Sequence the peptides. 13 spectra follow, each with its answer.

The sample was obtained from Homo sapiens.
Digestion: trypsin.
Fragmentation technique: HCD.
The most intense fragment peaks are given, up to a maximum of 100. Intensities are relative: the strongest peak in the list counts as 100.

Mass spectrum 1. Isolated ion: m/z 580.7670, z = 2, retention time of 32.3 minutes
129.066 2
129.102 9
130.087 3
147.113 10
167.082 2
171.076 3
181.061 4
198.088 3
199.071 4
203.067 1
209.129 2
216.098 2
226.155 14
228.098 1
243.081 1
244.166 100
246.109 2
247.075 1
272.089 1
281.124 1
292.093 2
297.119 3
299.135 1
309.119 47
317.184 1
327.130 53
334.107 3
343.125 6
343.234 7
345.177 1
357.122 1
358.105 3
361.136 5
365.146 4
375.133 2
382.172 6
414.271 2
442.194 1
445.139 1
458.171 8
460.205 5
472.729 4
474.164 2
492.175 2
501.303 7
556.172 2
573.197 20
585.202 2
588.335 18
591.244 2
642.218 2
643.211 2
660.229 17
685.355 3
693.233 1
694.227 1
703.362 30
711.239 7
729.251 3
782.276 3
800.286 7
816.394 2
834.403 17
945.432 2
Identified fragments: y1+ +K at 147.113 | y2+ +P at 244.166 | y3+ +V at 343.234 | y4+ +A at 414.271 | y5+ +S at 501.303 | y6+ +S at 588.335 | y7+ +D at 703.362 | y8+ +M at 834.403 | b2+ +[Gln->pyro-Glu]-QS at 199.071 | b3+ +Q at 327.130 | b4+ +M at 458.171 | b5+ +D at 573.197 | b6+ +S at 660.229 | y1-H2O+ at 129.102 | y1-NH3+ at 130.087 | y2-H2O+ at 226.155 | y7-H2O+ at 685.355 | y8-H2O+ at 816.394 | y9-NH3+ at 945.432 | y9-H2O++ at 472.729 | b2-H2O+ at 181.061 | b3-H2O+ at 309.119 | b5-NH3+ at 556.172 | b6-H2O+ at 642.218 | b7-H2O+ at 729.251 | b8-H2O+ at 800.286 | a2+ at 171.076 | a3+ at 299.135 | int SQ-H2O at 198.088 | int DS at 203.067 | int SQ at 216.098 | int SSA-H2O at 228.098 | int SSA at 246.109 | int MD at 247.075 | int MDS at 334.107 | int SSAV at 345.177 | int DSSA at 361.136 | int QMD at 375.133
Candidate: [Gln->pyro-Glu]-QSQMDSSAVPK (confidence 99%)
Taxon: Homo sapiens
Order not shown by the fragments: Q1-S2

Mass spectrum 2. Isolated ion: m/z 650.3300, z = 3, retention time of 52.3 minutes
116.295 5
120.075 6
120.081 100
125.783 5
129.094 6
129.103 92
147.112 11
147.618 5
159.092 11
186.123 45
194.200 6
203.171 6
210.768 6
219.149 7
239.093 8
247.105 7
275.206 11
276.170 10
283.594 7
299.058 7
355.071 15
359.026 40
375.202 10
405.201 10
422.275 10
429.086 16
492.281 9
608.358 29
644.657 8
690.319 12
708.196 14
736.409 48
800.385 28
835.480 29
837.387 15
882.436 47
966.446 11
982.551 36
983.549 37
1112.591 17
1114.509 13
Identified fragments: y1+ +K at 147.112 | y2+ +K at 275.206 | y3+ +F at 422.275 | y4+ +W at 608.358 | y5+ +Q at 736.409 | y6+ +V at 835.480 | y7+ +F at 982.551 | b2+ +GK at 186.123 | b6+ at 690.319 | b7+ +F at 837.387 | y1-H2O+ at 129.103 | int KF at 276.170 | int FVQ at 375.202 | F immonium at 120.081 | W immonium at 159.092 | y7+ isotope at 983.549
Candidate: GKFQDNFEFVQWFKK picked at isotope +1 (confidence 90%)
Taxon: Homo sapiens
Order not shown by the fragments: G1-K2, F3-N6

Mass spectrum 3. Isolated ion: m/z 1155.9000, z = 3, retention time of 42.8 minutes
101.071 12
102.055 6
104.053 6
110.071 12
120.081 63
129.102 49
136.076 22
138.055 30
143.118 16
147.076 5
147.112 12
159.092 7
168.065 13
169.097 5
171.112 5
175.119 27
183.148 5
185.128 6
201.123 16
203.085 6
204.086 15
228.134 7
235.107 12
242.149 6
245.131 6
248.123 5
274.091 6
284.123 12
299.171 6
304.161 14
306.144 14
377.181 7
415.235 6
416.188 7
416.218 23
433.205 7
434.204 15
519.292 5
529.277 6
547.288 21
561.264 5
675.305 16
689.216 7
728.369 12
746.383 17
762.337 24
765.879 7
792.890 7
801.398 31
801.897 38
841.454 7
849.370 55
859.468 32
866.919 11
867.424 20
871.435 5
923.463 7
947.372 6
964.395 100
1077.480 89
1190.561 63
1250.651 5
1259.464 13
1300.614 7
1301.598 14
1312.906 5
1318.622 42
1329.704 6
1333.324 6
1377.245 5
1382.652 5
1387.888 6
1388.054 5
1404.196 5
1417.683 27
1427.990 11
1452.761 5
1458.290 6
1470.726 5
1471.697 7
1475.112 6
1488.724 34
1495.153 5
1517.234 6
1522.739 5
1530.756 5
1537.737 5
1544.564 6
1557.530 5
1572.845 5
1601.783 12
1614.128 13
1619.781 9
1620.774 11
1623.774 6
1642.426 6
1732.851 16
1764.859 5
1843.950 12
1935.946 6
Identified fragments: y1+ +R at 175.119 | y2+ +E at 304.161 | y3+ +E at 433.205 | y4+ +Q at 561.264 | y5+ +N at 675.305 | y6+ +S at 762.337 | y7+ +S at 849.370 | y8+ +D at 964.395 | y9+ +L at 1077.480 | y10+ +L at 1190.561 | y11+ +Q at 1318.622 | y12+ +V at 1417.683 | y13+ +A at 1488.724 | y14+ +M at 1619.781 | y15++ +L at 866.919 | b2+ +SF at 235.107 | b3+ +A at 306.144 | b4+ +A at 377.181 | b5+ +G at 434.204 | b6+ +I at 547.288 | b8+ +QA at 746.383 | b9+ +L at 859.468 | b16+ at 1530.756 | b17+ +A at 1601.783 | b18+ +M at 1732.851 | y8-NH3+ at 947.372 | y11-H2O+ at 1300.614 | y11-NH3+ at 1301.598 | y13-H2O+ at 1470.726 | y13-NH3+ at 1471.697 | b5-H2O+ at 416.188 | b6-H2O+ at 529.277 | b8-H2O+ at 728.369 | b9-H2O+ at 841.454 | a6+ at 519.292 | int GI-CO at 143.118 | int GI at 171.112 | int AL at 185.128 | int AM at 203.085 | int NI at 228.134 | int IQ at 242.149 | int ML at 245.131 | int GIQ at 299.171 | int LMAV at 415.235 | Q immonium at 101.071 | E immonium at 102.055 | M immonium at 104.053 | F immonium at 120.081 | y15++ isotope at 867.424 | y14+ isotope at 1620.774
Candidate: SFAAGIQALGGTNINDAMLMAVQLLDSSNQEER picked at isotope +1 (confidence 90%)
Taxon: Homo sapiens
Order not shown by the fragments: S1-F2, Q7-A8, G10-D16

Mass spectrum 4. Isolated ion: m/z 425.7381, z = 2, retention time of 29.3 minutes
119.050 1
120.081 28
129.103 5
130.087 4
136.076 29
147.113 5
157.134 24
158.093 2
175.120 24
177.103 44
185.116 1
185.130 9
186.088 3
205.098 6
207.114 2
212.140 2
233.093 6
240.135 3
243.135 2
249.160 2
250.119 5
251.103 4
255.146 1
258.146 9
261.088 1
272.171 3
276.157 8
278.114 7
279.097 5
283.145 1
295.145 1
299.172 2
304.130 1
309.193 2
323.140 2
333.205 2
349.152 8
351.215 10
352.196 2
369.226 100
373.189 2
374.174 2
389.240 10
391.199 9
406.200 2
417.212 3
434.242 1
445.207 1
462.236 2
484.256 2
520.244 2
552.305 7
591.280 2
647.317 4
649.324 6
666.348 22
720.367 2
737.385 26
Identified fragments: y1+ +K at 147.113 | y2+ +E at 276.157 | y3+ +L at 389.240 | y4+ +Y at 552.305 | y5+ +N at 666.348 | y6+ +A at 737.385 | b2+ +LA at 185.130 | b3+ +N at 299.172 | b4+ +Y at 462.236 | y1-H2O+ at 129.103 | y1-NH3+ at 130.087 | y2-H2O+ at 258.146 | y5-NH3+ at 649.324 | b4-NH3+ at 445.207 | a2+ at 157.134 | a4+ at 434.242 | int ANY at 349.152 | int NYL at 391.199 | int YLE at 406.200 | int NYLE at 520.244 | Y immonium at 136.076
Candidate: LANYLEK (confidence 85%); else LANYLQ[Deamidated]K (confidence 5%)
More than one sequence is compatible with the scan.
Order not shown by the fragments: none

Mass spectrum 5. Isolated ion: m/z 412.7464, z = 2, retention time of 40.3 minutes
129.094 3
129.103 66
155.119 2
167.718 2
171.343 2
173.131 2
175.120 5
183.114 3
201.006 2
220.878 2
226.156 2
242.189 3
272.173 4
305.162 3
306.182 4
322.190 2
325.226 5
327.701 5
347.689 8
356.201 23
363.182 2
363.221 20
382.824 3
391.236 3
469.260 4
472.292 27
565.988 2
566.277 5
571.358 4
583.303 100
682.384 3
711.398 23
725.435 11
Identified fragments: y1+ +R at 175.120 | y2+ +F at 322.190 | y3+ +F at 469.260 | y4+ +N at 583.303 | y5+ +K at 711.398 | y5++ at 356.201 | b2+ +IK at 242.189 | y2-NH3+ at 305.162 | y4-NH3+ at 566.277 | y5-NH3++ at 347.689
Candidate: IKNFFR (confidence 99%)
Taxon: Homo sapiens
Order not shown by the fragments: none

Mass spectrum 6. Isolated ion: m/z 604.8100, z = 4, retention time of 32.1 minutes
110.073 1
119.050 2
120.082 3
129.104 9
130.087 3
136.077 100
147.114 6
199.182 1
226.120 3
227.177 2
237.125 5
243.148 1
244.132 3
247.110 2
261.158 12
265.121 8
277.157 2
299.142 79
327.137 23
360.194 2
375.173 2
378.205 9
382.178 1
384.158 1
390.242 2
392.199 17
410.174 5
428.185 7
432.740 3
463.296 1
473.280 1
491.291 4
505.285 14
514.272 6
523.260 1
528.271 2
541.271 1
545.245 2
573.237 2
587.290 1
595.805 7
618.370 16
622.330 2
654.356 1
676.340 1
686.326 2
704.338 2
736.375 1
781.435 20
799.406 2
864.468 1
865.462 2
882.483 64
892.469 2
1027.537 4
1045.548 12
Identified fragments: y1+ +K at 147.114 | y2+ +N at 261.158 | y3+ +M at 392.199 | y4+ +I at 505.285 | y5+ +L at 618.370 | y6+ +Y at 781.435 | y7+ +T at 882.483 | y8+ +Y at 1045.548 | y1-H2O+ at 129.104 | y1-NH3+ at 130.087 | y2-H2O+ at 243.148 | y2-NH3+ at 244.132 | y3-NH3+ at 375.173 | y7-H2O+ at 864.468 | y7-NH3+ at 865.462 | y7-H2O++ at 432.740 | y8-H2O+ at 1027.537 | y8-H2O++ at 514.272 | y9-H2O++ at 595.805 | int LI-CO at 199.182 | int LI at 227.177 | int YT-CO at 237.125 | int YT-H2O at 247.110 | int YT at 265.121 | int YL at 277.157 | int YY-CO at 299.142 | int YY at 327.137 | int TYL-H2O at 360.194 | int TYL at 378.205 | int YLI at 390.242 | int YYT-H2O at 410.174 | int YYT at 428.185 | int TYLI at 491.291 | int YTYL at 541.271 | H immonium at 110.073 | Y immonium at 136.077
Candidate: MDRAHEAKIRYYTYLIMNK (confidence 90%)
Taxon: Homo sapiens
Order not shown by the fragments: M1-Y11

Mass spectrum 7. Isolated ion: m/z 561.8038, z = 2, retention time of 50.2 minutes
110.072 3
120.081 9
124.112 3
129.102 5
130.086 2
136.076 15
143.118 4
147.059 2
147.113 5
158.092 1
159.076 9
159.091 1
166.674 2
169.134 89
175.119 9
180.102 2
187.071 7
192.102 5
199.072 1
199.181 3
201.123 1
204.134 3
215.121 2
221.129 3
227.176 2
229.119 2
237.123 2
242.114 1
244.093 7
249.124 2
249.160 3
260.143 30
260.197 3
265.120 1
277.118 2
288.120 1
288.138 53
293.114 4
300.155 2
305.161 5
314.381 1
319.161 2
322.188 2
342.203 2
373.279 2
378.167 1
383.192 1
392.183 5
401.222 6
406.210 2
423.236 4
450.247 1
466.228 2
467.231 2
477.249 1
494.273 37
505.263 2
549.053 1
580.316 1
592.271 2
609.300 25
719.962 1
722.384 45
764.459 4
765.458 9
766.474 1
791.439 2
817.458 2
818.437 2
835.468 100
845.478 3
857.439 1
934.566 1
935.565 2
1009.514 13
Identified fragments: y1+ +R at 175.119 | y2+ +F at 322.188 | y3+ +T at 423.236 | y4+ +A at 494.273 | y5+ +D at 609.300 | y6+ +L at 722.384 | y7+ +L at 835.468 | b2+ +[Carbamyl]-LM at 288.138 | b3+ +L at 401.222 | y1-NH3+ at 158.092 | y2-NH3+ at 305.161 | y3-NH3+ at 406.210 | y4-NH3+ at 477.249 | y5-NH3+ at 592.271 | y7-H2O+ at 817.458 | y7-NH3+ at 818.437 | a1+ at 129.102 | a2+ at 260.143 | int DA-CO at 159.076 | int DA at 187.071 | int LL-CO at 199.181 | int LD-CO at 201.123 | int TF-CO at 221.129 | int LL at 227.176 | int LD at 229.119 | int TF at 249.124 | int DAT at 288.120 | int LDA at 300.155 | int LLD at 342.203 | F immonium at 120.081
Candidate: [Carbamyl]-LMLLDATFR (confidence 99%)
Taxon: Homo sapiens
Order not shown by the fragments: L1-M2

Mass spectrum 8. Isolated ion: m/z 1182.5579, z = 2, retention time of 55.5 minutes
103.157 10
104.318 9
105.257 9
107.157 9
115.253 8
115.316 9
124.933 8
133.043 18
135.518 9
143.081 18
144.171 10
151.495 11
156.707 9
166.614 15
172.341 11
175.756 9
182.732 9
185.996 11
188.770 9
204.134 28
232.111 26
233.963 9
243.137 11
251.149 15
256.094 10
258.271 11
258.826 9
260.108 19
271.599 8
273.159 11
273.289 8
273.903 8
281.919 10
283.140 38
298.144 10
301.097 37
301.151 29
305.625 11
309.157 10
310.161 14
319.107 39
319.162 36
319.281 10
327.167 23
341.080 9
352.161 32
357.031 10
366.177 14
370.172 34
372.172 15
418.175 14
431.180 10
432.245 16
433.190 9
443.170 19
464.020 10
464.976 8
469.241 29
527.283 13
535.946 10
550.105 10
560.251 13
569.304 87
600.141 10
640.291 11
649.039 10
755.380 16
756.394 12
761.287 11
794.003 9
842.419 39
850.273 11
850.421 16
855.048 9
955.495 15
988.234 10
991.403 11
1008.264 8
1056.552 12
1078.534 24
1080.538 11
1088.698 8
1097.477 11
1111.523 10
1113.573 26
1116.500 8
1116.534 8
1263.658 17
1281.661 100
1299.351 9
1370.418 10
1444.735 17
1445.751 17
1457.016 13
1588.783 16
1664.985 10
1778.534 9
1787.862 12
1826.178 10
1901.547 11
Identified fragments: y2+ +GK at 204.134 | y3+ +D at 319.162 | y4+ +L at 432.245 | y5+ +H at 569.304 | y6+ +W at 755.380 | y7+ +S at 842.419 | y8+ +L at 955.495 | y9+ +T at 1056.552 | y10+ +G at 1113.573 | y12+ +PA at 1281.661 | y13+ +Y at 1444.735 | y15+ +GS at 1588.783 | y21++ at 1111.523 | b1+ +[Carbamyl]-V at 143.081 | b3+ +GT at 301.151 | b5+ +C[Carbamidomethyl]V at 560.251 | y12-H2O+ at 1263.658 | y16-H2O++ at 850.421 | b3-H2O+ at 283.140 | b4-H2O+ at 443.170 | a3+ at 273.159 | int GTC[Carbamidomethyl]-H2O at 301.097 | int GTC[Carbamidomethyl] at 319.107 | int PAGT at 327.167 | int HLD at 366.177 | int GTC[Carbamidomethyl]V at 418.175 | int PAGTLS at 527.283 | C(cam) immonium at 133.043 | y13+ isotope at 1445.751
Candidate: [Carbamyl]-VGTC[Carbamidomethyl]VSEGSYPAGTLSWHLDGK (confidence 99%)
Taxon: Homo sapiens
Order not shown by the fragments: G2-T3, C4-V5, S6-E7, G8-S9, P11-A12, G21-K22

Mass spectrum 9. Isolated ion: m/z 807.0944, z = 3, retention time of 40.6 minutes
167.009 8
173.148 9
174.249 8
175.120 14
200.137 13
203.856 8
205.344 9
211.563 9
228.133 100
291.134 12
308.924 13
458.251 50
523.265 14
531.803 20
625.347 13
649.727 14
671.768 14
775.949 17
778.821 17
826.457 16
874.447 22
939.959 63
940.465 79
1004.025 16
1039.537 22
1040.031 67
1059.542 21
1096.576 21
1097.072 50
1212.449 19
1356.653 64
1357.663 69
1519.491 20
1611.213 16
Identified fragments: y1+ +R at 175.120 | y3+ +PW at 458.251 | y7+ at 874.447 | y9+ +AN at 1059.542 | y12+ +PAE at 1356.653 | y17++ at 939.959 | y18++ +K at 1004.025 | y19++ +A at 1039.537 | b2+ +IN at 228.133 | b10++ at 531.803 | a2+ at 200.137 | int PRPGD at 523.265 | y17++ isotope at 940.465 | y19++ isotope at 1040.031 | y12+ isotope at 1357.663
Candidate: INLAKPRPGDPAEANGPVYPWR picked at isotope +1 (confidence 90%)
Taxon: Homo sapiens
Order not shown by the fragments: I1-N2, P6-D10, P11-E13, A14-N15, G16-Y19, P20-W21

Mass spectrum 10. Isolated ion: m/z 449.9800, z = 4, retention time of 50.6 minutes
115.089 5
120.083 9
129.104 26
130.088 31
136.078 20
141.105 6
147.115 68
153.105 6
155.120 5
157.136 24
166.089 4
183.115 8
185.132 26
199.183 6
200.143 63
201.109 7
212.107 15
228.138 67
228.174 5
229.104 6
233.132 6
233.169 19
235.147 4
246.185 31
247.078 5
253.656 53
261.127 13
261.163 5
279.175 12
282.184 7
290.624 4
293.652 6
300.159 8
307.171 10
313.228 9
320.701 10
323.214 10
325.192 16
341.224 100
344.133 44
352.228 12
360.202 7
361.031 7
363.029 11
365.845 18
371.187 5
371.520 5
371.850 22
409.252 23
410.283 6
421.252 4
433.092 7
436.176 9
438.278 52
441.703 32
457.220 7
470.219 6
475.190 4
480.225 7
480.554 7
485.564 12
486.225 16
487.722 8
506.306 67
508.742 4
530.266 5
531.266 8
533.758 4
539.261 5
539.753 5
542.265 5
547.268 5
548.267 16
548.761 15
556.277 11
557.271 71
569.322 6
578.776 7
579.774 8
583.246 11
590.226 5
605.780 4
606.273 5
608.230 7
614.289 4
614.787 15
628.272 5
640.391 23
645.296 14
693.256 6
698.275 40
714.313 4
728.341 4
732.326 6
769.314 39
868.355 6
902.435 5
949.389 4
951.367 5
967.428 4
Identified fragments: y1+ +K at 147.115 | y2+ +V at 246.185 | y3+ +Y at 409.252 | y4+ +P at 506.306 | y4++ at 253.656 | b3+ +[Acetyl]-GLK at 341.224 | b4+ +P at 438.278 | b5+ +M at 569.322 | y1-H2O+ at 129.104 | y1-NH3+ at 130.088 | y2-H2O+ at 228.174 | b3-H2O+ at 323.214 | b4-NH3+ at 421.252 | a2+ at 185.132 | a3+ at 313.228 | a4+ at 410.283 | int LAD at 300.159 | int PMD at 344.133 | Y immonium at 136.078
Candidate: [Acetyl]-GLKPMDHNGLADPYVK (confidence 90%)
Taxon: Homo sapiens
Order not shown by the fragments: G1-K3, D6-D12

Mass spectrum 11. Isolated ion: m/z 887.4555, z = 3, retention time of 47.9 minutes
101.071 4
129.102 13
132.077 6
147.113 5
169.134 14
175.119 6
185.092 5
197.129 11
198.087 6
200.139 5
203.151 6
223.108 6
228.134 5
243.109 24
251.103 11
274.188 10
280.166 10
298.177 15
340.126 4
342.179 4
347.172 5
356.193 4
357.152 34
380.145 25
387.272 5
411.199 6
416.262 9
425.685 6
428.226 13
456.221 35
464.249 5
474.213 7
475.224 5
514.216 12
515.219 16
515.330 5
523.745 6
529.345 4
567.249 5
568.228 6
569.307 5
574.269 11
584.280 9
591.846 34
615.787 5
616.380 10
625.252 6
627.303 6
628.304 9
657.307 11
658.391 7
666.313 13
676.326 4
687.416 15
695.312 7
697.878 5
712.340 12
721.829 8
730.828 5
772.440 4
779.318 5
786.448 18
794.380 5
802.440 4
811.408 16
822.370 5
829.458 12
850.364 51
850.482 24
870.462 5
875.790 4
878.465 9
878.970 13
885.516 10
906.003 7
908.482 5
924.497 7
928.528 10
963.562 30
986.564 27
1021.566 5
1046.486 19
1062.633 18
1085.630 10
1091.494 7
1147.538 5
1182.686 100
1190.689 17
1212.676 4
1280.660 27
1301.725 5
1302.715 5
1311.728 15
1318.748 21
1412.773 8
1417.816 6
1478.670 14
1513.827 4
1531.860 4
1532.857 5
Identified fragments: y1+ +R at 175.119 | y3+ +LQ at 416.262 | y4+ +I at 529.345 | y5+ +E at 658.391 | y6+ +Q at 786.448 | y7+ +V at 885.516 | y8+ +T at 986.564 | y9+ +V at 1085.630 | y10+ +P at 1182.686 | y10++ at 591.846 | y11+ +E at 1311.728 | y12+ +T at 1412.773 | y13+ +T at 1513.827 | y16++ +PVT at 906.003 | b5+ at 568.228 | b6+ +G at 625.252 | b9+ +PGA at 850.364 | b9++ at 425.685 | b10++ +P at 474.213 | b11+ +V at 1046.486 | b11++ at 523.745 | b12+ +T at 1147.538 | b12++ at 574.269 | b15+ +TTE at 1478.670 | b13-H2O++ at 615.787 | b14-H2O++ at 666.313 | b15-H2O++ at 730.828 | a9+ at 822.370 | int PVT-H2O at 280.166 | int PVT at 298.177 | Q immonium at 101.071
Candidate: [Carbamyl]-AHNMAGPGAPVTTTEPVTVQEILQR (confidence 99%)
Taxon: Homo sapiens
Order not shown by the fragments: A1-A5, P7-A9, L23-Q24

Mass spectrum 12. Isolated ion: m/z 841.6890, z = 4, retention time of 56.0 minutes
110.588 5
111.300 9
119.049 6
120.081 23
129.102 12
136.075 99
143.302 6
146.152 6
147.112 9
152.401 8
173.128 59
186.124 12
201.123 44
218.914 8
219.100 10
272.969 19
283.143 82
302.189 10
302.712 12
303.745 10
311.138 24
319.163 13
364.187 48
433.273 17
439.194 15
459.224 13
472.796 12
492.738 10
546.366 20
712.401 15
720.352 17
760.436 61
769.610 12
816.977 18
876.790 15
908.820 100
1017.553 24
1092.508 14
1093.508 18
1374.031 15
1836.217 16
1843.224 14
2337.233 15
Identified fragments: y1+ +K at 147.112 | y4+ +TGK at 433.273 | y5+ +L at 546.366 | y15++ at 760.436 | y16++ +L at 816.977 | y20++ at 1017.553 | y26+++ at 908.820 | b2+ +SI at 201.123 | b3+ +Y at 364.187 | y1-H2O+ at 129.102 | a2+ at 173.128 | int GK at 186.124 | int YF-CO at 283.143 | int YF at 311.138 | F immonium at 120.081 | Y immonium at 136.075
Candidate: SIYFQPPSFYVSAQDLPHIENGGVAVLTGKK picked at isotope +1 (confidence 90%)
Taxon: Homo sapiens
Order not shown by the fragments: S1-I2, F4-Q5, P6-V11, S12-D15, P17-V26, T28-K30

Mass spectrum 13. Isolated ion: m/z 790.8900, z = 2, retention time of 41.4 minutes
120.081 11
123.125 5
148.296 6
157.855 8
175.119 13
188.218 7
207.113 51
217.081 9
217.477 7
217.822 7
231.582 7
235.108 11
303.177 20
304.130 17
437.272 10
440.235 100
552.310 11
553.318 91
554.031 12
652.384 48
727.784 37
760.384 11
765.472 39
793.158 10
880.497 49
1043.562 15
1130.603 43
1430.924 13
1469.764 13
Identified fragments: y1+ +R at 175.119 | y2+ +Q at 303.177 | y3+ +H at 440.235 | y4+ +I at 553.318 | y5+ +V at 652.384 | y6+ +L at 765.472 | y7+ +D at 880.497 | y8+ +Y at 1043.562 | y9+ +S at 1130.603 | b2+ +SF at 235.108 | b3-H2O+ at 304.130 | a2+ at 207.113 | int SQ[Deamidated] at 217.081 | F immonium at 120.081
Candidate: SFSQ[Deamidated]SYDLVIHQR (confidence 95%)
Taxon: Homo sapiens
Order not shown by the fragments: S1-F2, S3-Q4